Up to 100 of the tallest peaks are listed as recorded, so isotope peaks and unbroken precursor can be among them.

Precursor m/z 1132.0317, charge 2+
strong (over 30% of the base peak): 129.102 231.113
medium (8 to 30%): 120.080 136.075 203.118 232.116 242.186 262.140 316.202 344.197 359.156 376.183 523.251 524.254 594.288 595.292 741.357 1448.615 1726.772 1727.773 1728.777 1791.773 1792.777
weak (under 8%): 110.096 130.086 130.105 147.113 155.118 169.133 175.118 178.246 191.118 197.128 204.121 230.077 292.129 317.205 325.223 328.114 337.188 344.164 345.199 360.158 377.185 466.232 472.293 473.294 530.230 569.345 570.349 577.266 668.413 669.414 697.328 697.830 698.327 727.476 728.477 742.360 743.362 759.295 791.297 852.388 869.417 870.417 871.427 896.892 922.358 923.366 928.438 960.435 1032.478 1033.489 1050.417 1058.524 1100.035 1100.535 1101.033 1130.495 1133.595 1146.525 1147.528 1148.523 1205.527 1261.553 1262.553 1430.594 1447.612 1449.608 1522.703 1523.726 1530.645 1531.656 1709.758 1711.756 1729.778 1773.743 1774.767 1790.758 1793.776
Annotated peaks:
imm(F) 120.080
y1-H2O 129.102
y1-NH3 130.086
y1-H2O+i 130.105
imm(Y) 136.075
y1 147.113
y2 262.140
int KPV 325.223
y3-NH3 359.156
y3-NH3+i 360.158
y3 376.183
y3+i 377.185
y4 523.251
y4+i 524.254
y5-NH3 577.266
y5 594.288
y5+i 595.292
b12^2 697.830
b12^2+i 698.327
y6 741.357
y6+i 742.360
y6+2i 743.362
y7-NH3 852.388
y7 869.417
y8 1032.478
y8+i 1033.489
y9 1146.525
y9+i 1147.528
y9+2i 1148.523
y10 1261.553
y10+i 1262.553
y12-NH3 1430.594
y12 1447.612
b13 1522.703
Top hit: [Carbamyl]-FGIKPVMGEDNYQFAFNDK
ID confidence: fair, 75%
Other contenders: FGIK[Carbamyl]PVMGEDNYQFAFNDK (speculative, 5%)

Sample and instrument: The sample material stems from Prevotella intermedia ATCC 25611 = DSM 20706. Anaerobic culture 24 h; membrane, vesicle and culture fluid fractions; partial TFMS deglycosylation; SDS-PAGE into 12 gel segments, in-gel trypsin digestion; nanoLC-MS/MS on Orbitrap Fusion Lumos with FAIMS (-25/-45 V), HCD and targeted CID. Sample conditions: strain: ATCC 25611; medium: brain-heart infusion and tryptic soy broth with hemin, vitamin K and cysteine; time: 24 h growth. Digestion: trypsin. Acquired on Orbitrap Fusion Lumos.